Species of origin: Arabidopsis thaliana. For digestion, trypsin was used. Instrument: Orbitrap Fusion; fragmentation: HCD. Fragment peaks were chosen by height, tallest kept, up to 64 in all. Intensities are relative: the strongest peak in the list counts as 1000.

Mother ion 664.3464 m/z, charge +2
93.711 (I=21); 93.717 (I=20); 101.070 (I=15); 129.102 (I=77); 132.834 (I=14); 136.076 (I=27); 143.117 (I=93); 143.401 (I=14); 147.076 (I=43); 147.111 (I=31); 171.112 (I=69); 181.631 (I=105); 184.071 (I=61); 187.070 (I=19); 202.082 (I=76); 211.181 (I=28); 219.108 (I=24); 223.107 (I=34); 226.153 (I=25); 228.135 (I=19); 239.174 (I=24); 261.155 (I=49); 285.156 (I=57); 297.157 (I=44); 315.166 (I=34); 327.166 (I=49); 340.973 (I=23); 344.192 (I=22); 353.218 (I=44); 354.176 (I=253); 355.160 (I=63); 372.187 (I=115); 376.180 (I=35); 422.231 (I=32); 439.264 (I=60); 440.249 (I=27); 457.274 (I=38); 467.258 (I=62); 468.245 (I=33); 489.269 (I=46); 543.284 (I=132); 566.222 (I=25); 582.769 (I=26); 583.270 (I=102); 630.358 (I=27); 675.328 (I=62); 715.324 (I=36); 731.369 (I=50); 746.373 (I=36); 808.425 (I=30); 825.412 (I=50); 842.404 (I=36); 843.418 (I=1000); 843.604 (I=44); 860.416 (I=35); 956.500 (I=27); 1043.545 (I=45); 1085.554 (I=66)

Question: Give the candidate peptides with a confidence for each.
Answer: GINSIPAGELDGGK
ID confidence: 0.99

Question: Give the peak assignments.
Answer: 129.10 -> y1-H2O, 143.12 -> a2, 147.11 -> y1, 171.11 -> b2, 184.07 -> NS-H2O internal, 187.07 -> GE internal, 202.08 -> NS internal, 228.14 -> IN internal, 261.16 -> y3, 285.16 -> b3, 297.16 -> INS-H2O internal, 315.17 -> INS internal, 344.19 -> a4, 354.18 -> b4-H2O, 355.16 -> b4-NH3, 372.19 -> b4, 376.18 -> y4, 467.26 -> b5-H2O, 468.25 -> b5-NH3, 489.27 -> y5, 583.27 -> PAGELD internal, 675.33 -> y7, 746.37 -> y8, 825.41 -> y9-H2O, 843.42 -> y9, 956.50 -> y10, 1043.55 -> y11